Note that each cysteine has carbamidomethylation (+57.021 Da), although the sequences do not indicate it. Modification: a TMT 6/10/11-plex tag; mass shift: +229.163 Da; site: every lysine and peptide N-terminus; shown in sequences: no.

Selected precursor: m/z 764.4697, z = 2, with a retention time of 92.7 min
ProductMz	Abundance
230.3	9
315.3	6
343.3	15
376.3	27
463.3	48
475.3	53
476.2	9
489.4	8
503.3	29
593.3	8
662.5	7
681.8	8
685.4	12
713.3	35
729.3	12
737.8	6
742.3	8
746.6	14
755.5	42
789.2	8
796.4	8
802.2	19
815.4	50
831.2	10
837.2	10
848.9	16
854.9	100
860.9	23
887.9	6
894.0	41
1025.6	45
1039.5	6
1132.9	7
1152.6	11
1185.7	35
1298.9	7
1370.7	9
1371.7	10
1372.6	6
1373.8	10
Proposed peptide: ICPLPGTALK, very strong
Modified residues: only the fixed ones; Calculated mass: 1526.9260 Da; Precursor mass error: -0.8 ppm; Bonds covered: 5 of 9; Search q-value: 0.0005; From protein: Integrin alpha-V (Itgav, P43406); Location: 490-499; Precursor neutral mass: 1526.925 Da
Fragment annotation: {"y1": 376.3, "y2": 489.4, "y6": 815.4, "y8": 1025.6, "y9": 1185.7, "y9 2+": 593.3, "b1": 343.3, "b2": 503.3, "b4": 713.3, "b8": 1039.5, "b9": 1152.6, "a1": 315.3, "a2": 475.3, "a4": 685.4, "p-H2O 2+": 755.5}

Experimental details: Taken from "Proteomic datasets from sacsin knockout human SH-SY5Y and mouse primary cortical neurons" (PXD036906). Sample source (organism): Mus musculus. The protease used was trypsin. How were the ions fragmented? By CID. Fragment tolerance: 0.5 m/z.